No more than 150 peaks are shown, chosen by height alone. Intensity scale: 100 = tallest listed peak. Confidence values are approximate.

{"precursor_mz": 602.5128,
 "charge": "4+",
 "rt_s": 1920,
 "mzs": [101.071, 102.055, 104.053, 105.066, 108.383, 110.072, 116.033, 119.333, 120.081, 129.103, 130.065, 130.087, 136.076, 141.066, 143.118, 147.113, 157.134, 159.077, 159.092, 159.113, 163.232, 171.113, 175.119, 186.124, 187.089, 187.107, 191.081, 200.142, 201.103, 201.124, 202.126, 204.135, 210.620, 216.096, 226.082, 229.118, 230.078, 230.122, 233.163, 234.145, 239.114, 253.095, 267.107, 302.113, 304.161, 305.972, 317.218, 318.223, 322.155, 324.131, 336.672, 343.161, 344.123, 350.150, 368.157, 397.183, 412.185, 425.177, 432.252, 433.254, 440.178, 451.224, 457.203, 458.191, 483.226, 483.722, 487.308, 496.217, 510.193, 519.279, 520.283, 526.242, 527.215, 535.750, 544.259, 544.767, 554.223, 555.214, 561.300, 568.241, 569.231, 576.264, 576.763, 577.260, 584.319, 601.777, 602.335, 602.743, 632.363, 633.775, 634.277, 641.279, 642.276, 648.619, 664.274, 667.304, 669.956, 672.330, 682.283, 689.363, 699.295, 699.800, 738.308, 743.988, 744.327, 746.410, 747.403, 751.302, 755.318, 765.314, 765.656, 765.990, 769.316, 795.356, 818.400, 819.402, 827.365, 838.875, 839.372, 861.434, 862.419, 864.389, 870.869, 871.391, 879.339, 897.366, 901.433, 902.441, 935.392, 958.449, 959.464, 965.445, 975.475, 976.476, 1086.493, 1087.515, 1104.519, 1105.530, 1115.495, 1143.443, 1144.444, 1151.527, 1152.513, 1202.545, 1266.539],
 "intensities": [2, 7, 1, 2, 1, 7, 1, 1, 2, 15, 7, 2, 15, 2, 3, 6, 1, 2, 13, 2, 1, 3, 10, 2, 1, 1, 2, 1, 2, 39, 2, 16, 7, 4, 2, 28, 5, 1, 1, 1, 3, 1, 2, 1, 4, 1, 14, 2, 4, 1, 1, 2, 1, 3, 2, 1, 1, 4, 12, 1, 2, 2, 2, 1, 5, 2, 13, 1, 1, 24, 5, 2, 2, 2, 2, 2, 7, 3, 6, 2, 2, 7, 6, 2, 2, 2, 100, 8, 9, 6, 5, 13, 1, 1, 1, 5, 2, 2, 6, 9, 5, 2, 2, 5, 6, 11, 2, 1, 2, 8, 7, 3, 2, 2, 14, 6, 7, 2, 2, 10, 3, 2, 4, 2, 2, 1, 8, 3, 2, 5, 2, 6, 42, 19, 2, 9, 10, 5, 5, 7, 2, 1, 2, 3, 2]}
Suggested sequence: IGETHEGASQMDWM[Oxidation]EQEKER
Estimated confidence: 0.99
Alternative assignments: none in contention
Modified residues: oxidation on M14 | Chemical formula: C98H151N29O38S2 | Cleavages seen: 15 of 19 | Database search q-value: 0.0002 | Species: Clostridioides difficile
Peak identities: immonium Q 101.071; immonium E 102.055; immonium M 104.053; immonium H 110.072; a2 143.118; immonium W 159.092; b2 171.113; y1 175.119; internal GAS 216.096; y2 304.161; internal HEG 324.131; y5-17^2 336.672; internal ETH 368.157; internal GETH 425.177; y3 432.252; y3 iso1 433.254; y7-64^2 451.224; y7^2 483.226; y8-64^2 544.259; y4 561.300; y8^2 576.264; y8^2 iso1 576.763; y8^2 iso2 577.260; y9-64^2 601.777; y9^2 633.775; y9^2 iso1 634.277; b6 667.304; y5-17 672.330; y5 689.363; y10^2 699.295; y10^2 iso1 699.800; y19^3 765.314; b8 795.356; y6 818.400; y6 iso1 819.402; y14-64^2 838.875; y14-64^2 iso1 839.372; b9-18 864.389; y14^2 870.869; y7-64 901.433; y7-64 iso1 902.441; y15^2 935.392; y7 965.445; y8-64 1087.515; y8 1151.527; y9-64 1202.545; y9 1266.539

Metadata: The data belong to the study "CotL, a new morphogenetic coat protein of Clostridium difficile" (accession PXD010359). Sample origin: Clostridioides difficile 630. Recorded for this sample: strain: 630; material: spores; extract: total spore proteins, urea 8 M. The proteins underwent trypsin digestion. Run on Q Exactive HF, fragmented with HCD.